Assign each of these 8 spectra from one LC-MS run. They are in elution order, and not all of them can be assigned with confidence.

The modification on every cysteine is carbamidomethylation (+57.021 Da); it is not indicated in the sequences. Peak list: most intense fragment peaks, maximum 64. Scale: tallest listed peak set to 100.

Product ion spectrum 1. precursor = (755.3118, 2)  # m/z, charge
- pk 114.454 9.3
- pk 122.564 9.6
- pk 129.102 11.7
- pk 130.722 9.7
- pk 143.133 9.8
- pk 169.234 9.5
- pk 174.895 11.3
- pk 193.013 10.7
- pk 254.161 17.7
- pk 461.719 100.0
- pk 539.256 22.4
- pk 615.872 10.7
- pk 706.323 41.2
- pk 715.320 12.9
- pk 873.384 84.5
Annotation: 873.384 = y7+, 254.161 = b2+, 539.256 = b5-H3PO4+, 706.323 = p-H3PO4++
Match: RPS(ph)TDPQPCSER
Conf.: 0.35
Could also be: RPST(ph)DPQPCSER (prob. 0.20)
The site of the modification is ambiguous.
Measured neutral mass: 1508.609 Da

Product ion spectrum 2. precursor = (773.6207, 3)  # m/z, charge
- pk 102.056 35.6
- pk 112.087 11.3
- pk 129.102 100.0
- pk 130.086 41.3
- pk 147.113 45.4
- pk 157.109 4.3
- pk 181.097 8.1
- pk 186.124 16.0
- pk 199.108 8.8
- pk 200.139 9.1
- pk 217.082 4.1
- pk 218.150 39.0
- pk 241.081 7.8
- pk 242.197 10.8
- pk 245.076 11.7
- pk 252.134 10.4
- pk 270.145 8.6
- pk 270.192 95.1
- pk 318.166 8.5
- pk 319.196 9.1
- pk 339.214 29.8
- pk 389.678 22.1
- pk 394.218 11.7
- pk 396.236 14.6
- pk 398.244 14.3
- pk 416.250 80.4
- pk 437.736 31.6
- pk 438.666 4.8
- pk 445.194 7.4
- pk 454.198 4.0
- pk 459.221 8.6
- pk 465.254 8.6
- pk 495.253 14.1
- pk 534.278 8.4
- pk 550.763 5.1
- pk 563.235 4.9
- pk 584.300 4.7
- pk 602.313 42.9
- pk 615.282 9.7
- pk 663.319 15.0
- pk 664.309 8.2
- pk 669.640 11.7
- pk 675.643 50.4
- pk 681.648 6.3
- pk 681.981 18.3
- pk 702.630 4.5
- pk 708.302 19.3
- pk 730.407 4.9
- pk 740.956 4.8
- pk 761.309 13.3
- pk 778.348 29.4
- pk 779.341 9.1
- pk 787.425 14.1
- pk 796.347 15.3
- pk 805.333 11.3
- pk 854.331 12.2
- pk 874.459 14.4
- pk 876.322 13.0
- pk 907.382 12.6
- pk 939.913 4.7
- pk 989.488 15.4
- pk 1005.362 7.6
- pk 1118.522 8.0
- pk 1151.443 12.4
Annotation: none made
Match: unassigned
Measured neutral mass: 2317.840 Da

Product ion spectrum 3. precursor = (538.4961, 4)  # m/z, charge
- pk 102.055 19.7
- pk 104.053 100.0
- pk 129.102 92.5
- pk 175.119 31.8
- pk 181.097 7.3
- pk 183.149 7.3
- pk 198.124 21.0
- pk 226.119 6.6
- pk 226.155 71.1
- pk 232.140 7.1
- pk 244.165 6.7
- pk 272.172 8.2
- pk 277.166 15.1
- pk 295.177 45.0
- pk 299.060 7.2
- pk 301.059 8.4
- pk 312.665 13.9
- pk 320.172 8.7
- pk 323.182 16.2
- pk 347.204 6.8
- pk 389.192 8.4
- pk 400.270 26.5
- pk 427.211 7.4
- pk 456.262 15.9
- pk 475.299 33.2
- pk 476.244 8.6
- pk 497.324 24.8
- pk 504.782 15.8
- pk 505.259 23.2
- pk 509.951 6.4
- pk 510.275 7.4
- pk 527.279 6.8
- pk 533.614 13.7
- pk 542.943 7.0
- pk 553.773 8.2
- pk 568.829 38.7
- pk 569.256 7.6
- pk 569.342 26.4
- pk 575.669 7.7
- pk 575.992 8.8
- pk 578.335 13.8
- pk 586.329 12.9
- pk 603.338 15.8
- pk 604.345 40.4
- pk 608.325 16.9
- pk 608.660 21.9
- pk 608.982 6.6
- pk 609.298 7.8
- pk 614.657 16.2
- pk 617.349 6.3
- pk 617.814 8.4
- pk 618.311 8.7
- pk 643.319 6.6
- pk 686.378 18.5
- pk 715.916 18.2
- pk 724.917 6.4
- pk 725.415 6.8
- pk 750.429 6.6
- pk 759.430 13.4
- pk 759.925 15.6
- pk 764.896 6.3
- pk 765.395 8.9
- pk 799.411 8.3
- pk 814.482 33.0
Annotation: none made
Match: no reliable match
Measured neutral mass: 2149.955 Da

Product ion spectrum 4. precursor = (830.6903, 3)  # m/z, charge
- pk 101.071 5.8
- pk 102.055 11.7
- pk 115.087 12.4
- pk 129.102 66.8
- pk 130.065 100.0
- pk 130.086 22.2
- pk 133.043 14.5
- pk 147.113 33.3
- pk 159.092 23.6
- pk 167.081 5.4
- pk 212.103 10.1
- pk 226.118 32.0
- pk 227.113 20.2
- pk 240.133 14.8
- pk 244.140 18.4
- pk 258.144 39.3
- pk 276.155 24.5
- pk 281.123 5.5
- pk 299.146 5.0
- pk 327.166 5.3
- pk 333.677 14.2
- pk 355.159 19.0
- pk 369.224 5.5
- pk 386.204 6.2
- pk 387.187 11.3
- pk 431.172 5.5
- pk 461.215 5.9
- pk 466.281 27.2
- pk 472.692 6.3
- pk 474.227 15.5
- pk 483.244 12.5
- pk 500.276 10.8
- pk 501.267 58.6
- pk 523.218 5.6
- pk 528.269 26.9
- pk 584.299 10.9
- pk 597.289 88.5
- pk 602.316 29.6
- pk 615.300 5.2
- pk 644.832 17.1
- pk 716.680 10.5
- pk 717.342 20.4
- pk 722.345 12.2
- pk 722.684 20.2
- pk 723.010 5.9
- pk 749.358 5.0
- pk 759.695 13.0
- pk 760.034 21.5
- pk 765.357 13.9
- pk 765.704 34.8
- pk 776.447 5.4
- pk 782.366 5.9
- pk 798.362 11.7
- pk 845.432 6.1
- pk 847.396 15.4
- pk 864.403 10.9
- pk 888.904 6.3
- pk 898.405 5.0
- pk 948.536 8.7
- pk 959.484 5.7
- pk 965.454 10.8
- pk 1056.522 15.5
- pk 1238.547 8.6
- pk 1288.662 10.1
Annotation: 147.113 = y1+, 276.155 = y2+, 501.267 = y4+, 602.316 = y5+, 717.342 = y6+, 845.432 = y7+, 959.484 = y8+, 1056.522 = y9+, 898.405 = y15++, 244.140 = b2+, 528.269 = b4+, 129.102 = y1-H2O+, 130.086 = y1-NH3+, 258.144 = y2-H2O+, 386.204 = y3-H2O+, 387.187 = y3-NH3+, 584.299 = y5-H2O+, 227.113 = b2-NH3+, 597.289 = b5-H3PO4+, 299.146 = b5-H3PO4++, 431.172 = b7-H2O++, 500.276 = a4+, 212.103 = internal-PN, 226.118 = internal-PQ, 327.166 = internal-TPQ, 355.159 = internal-PQE, 101.071 = Q immonium, 102.055 = E immonium, 159.092 = W immonium
Match: SRFHS(ph)PSTTWS(ph)PNKDTPQEK
Conf.: 0.60
Could also be: SRFHS(ph)PS(ph)TTWSPNKDTPQEK (prob. 0.15); SRFHS(ph)PSTT(ph)WSPNKDTPQEK (prob. 0.05)
The site of the modification is ambiguous.
Measured neutral mass: 2489.049 Da

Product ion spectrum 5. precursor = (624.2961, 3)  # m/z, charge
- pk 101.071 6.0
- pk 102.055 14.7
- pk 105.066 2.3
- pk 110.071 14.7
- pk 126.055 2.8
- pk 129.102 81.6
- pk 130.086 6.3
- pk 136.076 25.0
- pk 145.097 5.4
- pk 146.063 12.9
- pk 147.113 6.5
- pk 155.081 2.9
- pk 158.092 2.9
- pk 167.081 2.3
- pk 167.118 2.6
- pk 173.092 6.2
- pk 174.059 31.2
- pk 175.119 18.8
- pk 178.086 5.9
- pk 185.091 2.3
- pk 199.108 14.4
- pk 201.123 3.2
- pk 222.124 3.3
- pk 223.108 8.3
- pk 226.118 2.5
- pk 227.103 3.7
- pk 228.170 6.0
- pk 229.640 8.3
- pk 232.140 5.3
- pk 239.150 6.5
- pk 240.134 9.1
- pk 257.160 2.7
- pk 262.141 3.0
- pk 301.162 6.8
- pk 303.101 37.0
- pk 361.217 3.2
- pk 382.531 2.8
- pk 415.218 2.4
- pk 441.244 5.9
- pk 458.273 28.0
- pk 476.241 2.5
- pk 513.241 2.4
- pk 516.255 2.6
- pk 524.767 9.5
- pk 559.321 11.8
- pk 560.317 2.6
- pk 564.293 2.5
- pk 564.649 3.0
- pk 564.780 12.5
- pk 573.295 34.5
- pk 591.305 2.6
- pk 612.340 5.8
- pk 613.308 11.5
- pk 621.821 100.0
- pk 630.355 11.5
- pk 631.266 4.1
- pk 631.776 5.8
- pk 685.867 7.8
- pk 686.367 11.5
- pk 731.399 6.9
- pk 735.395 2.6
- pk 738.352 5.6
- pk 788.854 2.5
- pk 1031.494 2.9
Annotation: none made
Match: no confident match
Measured neutral mass: 1869.866 Da

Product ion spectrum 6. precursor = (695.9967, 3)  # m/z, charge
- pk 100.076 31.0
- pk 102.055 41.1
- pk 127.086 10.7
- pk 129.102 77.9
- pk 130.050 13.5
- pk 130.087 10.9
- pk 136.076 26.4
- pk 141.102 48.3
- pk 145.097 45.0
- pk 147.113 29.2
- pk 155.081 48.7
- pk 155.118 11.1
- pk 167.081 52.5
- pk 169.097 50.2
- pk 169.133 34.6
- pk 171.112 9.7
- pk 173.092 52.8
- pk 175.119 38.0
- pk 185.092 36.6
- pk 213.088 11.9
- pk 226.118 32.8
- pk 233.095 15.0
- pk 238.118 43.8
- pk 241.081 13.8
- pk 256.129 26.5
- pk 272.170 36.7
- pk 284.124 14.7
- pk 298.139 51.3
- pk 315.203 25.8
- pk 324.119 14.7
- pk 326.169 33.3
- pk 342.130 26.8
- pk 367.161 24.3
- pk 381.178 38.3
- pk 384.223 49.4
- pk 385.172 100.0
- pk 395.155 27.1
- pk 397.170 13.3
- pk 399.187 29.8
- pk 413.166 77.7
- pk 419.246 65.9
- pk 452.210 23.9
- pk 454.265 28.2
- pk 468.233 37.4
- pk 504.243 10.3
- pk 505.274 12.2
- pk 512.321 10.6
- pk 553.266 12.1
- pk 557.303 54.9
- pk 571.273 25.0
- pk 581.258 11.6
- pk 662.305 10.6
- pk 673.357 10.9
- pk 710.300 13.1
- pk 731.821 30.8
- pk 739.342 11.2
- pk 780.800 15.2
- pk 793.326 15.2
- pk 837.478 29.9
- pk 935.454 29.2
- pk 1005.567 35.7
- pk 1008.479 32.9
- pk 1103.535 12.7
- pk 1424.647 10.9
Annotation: none made
Match: no reliable match
Measured neutral mass: 2084.968 Da

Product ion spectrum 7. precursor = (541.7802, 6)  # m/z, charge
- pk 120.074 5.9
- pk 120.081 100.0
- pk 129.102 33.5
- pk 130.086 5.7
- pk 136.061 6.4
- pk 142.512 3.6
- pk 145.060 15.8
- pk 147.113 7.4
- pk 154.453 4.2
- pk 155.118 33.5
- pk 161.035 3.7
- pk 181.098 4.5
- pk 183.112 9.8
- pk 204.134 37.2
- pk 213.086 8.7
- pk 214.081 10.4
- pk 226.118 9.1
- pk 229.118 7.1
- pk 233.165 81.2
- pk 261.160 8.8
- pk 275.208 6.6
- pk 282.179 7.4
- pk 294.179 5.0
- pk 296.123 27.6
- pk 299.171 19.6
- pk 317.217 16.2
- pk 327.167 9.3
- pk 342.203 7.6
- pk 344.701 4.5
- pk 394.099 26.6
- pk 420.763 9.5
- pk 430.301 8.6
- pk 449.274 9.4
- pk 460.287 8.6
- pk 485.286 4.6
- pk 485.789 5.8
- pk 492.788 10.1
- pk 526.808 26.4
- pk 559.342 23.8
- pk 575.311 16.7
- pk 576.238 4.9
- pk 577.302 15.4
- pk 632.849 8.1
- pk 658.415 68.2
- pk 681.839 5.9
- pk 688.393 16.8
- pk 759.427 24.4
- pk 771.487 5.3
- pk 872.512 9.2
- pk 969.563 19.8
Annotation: none made
Match: none found
Measured neutral mass: 3244.638 Da

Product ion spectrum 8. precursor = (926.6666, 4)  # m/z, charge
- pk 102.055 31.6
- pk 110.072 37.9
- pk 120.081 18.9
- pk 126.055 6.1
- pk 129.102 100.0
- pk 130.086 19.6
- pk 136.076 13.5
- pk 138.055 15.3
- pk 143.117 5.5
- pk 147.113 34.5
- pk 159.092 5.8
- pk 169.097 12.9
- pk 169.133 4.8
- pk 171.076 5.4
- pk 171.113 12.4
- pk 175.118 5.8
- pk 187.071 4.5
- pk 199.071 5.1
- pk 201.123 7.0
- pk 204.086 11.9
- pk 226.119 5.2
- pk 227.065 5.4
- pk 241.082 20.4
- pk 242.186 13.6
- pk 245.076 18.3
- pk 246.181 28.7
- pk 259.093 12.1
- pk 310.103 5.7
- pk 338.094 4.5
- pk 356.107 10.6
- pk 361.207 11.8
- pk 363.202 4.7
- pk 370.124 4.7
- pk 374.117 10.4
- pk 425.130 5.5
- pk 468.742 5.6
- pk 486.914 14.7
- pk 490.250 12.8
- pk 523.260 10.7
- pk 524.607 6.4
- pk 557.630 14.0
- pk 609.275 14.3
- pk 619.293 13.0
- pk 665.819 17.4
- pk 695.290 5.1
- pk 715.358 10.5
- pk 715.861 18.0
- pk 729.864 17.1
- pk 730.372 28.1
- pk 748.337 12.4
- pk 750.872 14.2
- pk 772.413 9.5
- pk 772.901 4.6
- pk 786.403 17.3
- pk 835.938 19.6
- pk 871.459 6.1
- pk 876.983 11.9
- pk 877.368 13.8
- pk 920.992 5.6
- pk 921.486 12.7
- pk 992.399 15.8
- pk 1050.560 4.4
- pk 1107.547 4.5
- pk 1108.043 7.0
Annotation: none made
Match: none found
Measured neutral mass: 3702.637 Da

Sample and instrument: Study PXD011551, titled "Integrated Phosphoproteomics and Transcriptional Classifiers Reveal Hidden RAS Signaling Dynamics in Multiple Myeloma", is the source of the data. Sample source (organism): Homo sapiens. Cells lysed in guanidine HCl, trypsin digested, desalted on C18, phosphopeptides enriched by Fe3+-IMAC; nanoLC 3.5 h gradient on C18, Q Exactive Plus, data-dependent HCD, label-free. Sample conditions: health: multiple myeloma; strain: MM.1S; extract: phosphopeptide enrichment (Fe3+-IMAC). The digest was prepared with trypsin. The measurements used Q Exactive Plus as the mass spectrometer and HCD for fragmentation.